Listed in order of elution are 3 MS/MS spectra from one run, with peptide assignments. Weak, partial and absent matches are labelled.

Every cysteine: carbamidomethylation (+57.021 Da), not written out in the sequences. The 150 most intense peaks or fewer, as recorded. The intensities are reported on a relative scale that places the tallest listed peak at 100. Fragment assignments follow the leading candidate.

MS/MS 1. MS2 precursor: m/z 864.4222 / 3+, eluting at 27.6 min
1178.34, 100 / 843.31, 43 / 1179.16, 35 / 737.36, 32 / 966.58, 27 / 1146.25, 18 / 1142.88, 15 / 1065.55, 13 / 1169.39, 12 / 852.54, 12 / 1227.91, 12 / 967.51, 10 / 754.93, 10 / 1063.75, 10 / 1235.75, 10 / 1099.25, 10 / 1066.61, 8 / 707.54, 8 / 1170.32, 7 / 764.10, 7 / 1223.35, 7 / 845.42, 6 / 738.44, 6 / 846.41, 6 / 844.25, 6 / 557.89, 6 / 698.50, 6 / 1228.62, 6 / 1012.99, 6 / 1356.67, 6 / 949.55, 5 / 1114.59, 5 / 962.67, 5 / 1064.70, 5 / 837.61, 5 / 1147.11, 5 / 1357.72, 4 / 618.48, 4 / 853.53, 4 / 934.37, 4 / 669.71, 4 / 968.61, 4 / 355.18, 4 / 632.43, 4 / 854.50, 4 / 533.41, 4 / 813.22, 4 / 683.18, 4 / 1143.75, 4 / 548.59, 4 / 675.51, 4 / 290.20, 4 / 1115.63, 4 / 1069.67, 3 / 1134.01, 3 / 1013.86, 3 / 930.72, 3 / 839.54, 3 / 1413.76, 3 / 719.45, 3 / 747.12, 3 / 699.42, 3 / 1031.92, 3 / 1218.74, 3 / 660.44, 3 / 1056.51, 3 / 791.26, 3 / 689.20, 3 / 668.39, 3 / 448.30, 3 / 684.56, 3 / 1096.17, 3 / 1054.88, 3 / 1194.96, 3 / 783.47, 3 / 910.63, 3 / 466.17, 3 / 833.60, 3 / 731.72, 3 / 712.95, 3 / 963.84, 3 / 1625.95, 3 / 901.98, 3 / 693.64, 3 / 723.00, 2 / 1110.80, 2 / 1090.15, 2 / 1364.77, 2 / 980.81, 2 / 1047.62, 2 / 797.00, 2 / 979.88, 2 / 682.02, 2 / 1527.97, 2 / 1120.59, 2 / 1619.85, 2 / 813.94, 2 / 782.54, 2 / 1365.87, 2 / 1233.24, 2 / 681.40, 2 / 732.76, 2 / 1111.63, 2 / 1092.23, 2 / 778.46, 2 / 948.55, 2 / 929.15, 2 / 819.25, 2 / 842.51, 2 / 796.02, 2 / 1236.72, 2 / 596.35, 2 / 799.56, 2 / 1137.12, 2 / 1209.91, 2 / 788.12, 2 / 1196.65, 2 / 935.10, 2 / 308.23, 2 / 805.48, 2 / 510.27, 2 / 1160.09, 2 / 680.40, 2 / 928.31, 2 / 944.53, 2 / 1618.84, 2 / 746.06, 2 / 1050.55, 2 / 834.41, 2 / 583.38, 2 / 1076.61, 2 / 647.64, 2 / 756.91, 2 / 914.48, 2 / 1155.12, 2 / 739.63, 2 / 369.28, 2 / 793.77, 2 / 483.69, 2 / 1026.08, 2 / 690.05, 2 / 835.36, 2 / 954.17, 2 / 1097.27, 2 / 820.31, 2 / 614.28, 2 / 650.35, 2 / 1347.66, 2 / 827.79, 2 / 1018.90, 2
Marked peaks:
y7 737.36
y8 852.54
y9 966.58
y10 1065.55
y12 1235.75
y13 1364.77
y21 2+ 1063.75
y22 2+ 1099.25
y23 2+ 1142.88
y24 2+ 1178.34
y25 2+ 1227.91
b3 308.23
b7 668.39
b9 782.54
b10 839.54
b12 1114.59
b14 1356.67
b15 1413.76
b17 1625.95
y7-H2O 719.45
y9-H2O 948.55
y10-H2O 1047.62
y24-H2O 2+ 1169.39
b3-H2O 290.20
b5-H2O 448.30
b16-H2O 2+ 754.93
y7 M+1 738.44
y8 M+1 853.53
y10 M+1 1066.61
b12 M+1 1115.63
y12 M+1 1236.72
b14 M+1 1357.72
y13 M+1 1365.87
Candidate sequences:
1) HVASATTGGGQM(+15.99)LEGLVNDGPEVAHK (confidence 99%)
Theoretical neutral mass: 2590.2446 Da; Bond coverage: 16 of 25; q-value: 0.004; Precursor neutral mass: 2590.245 Da; Stretches of unproven order: Q11-M12, G20-K26

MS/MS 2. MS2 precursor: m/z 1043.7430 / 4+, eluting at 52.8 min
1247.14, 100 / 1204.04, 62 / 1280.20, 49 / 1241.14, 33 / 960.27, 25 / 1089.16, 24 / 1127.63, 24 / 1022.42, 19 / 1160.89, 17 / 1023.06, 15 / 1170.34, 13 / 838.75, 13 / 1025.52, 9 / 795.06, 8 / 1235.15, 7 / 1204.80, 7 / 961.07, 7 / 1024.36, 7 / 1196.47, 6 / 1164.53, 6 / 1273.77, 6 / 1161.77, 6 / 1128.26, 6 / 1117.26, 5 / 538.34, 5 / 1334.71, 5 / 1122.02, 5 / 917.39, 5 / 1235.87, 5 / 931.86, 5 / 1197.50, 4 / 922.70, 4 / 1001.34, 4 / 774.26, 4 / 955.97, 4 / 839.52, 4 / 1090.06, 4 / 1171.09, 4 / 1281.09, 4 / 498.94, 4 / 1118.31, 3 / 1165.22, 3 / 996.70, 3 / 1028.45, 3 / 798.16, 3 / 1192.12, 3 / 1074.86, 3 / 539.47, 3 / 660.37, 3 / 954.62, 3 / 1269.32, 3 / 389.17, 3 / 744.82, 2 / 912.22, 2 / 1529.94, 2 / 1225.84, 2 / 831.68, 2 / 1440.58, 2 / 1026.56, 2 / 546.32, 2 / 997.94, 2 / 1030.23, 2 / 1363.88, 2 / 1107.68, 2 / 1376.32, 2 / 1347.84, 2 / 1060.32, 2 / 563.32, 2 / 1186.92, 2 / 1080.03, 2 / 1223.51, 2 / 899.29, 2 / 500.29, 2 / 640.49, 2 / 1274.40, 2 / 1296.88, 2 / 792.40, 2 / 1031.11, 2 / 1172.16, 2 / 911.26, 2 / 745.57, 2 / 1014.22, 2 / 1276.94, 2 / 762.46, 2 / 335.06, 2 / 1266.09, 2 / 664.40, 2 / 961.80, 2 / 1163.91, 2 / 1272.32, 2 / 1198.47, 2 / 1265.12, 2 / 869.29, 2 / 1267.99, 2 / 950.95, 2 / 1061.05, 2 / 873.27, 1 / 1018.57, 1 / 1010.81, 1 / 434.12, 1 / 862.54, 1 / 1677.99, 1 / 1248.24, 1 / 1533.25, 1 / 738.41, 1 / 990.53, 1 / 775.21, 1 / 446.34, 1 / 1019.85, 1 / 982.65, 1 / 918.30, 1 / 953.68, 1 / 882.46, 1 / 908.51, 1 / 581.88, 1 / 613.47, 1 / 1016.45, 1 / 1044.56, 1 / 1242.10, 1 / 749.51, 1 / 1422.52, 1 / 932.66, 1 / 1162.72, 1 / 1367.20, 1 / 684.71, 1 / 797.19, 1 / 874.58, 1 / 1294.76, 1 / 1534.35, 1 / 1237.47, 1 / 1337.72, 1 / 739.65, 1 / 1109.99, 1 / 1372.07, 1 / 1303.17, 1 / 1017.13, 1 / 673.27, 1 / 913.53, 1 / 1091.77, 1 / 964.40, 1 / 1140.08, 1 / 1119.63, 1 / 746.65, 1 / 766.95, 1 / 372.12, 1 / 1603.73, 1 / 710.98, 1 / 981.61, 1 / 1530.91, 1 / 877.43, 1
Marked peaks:
y9 996.70
y12 2+ 660.37
y15 2+ 795.06
y16 2+ 838.75
y18 2+ 960.27
y20 2+ 1089.16
y22 2+ 1160.89
y28 3+ 1022.42
y32 3+ 1170.34
y33 3+ 1204.04
y35 3+ 1280.20
b5 563.32
b10 1107.68
b20 2+ 1127.63
y34-H2O 3+ 1241.14
b5-NH3 546.32
y24 2+ or y34 3+ 1247.14
Candidate sequences:
1) GNYVETQDSIWEEQTASGQ(+0.98)EGWSPATHADGLREGLPVR (confidence 85%)
Theoretical neutral mass: 4170.9155 Da; Bond coverage: 11 of 37; Precursor neutral mass: 4170.943 Da; Stretches of unproven order: G1-Y3, V4-E5, Q7-I10, W11-A16, S17-G18, Q19-E20, G21-W22, P24-T26, H27-D29, G30-R38

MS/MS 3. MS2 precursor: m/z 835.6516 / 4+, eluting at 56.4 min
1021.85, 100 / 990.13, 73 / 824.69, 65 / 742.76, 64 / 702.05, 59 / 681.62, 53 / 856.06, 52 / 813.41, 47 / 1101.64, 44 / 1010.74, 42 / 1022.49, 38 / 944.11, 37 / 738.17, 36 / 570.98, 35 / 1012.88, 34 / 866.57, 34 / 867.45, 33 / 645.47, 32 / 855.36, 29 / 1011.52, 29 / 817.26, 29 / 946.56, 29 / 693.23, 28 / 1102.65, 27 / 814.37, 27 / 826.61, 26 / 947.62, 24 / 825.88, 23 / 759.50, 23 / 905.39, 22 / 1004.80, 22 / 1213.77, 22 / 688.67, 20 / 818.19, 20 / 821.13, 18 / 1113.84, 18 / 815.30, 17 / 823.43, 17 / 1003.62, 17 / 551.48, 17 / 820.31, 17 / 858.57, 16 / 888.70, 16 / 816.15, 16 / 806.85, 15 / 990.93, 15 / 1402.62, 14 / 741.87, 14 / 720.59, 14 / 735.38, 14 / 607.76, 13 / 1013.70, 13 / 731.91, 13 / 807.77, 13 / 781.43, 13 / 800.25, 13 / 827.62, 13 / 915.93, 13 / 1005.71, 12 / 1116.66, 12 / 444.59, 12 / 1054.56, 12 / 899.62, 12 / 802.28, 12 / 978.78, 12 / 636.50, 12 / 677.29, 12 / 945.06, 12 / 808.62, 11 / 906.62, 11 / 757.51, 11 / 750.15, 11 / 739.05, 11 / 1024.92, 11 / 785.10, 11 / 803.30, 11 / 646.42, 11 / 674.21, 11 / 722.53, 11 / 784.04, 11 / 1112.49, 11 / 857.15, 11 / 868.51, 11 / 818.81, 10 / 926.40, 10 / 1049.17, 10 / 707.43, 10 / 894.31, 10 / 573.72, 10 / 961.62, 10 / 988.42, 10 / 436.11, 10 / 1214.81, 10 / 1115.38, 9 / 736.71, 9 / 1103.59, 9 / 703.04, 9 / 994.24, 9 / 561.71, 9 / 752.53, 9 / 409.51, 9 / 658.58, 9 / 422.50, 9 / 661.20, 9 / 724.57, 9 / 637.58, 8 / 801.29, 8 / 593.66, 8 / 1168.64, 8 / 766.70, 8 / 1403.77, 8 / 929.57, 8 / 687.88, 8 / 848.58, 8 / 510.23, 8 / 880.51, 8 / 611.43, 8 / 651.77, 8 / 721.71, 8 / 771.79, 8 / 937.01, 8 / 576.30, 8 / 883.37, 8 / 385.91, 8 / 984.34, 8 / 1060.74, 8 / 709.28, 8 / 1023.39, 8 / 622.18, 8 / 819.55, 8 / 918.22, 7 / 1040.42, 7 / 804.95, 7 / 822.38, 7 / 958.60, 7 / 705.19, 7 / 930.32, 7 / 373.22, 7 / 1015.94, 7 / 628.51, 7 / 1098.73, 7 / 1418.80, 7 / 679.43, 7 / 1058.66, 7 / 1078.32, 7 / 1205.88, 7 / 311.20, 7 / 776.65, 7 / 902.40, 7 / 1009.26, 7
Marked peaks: nothing assigned
Candidate sequences: no peptide assigned
Precursor neutral mass: 3338.577 Da

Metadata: Sample species: Trypanosoma brucei brucei TREU927. Reduction (TCEP), alkylation (iodoacetamide), Lys-C and trypsin digestion, Sep-Pak tC18 cleanup; LC-MS/MS on LTQ Orbitrap Elite, 120,000 resolution MS1, ion trap fragmentation. Experimental condition: strain: TREU927; material: affinity-purified mitoribosomal small subunit assembly intermediate. Cleaved with trypsin. Spectrometer: LTQ Orbitrap Elite. MS2 resolution: low (0.5 m/z tolerance).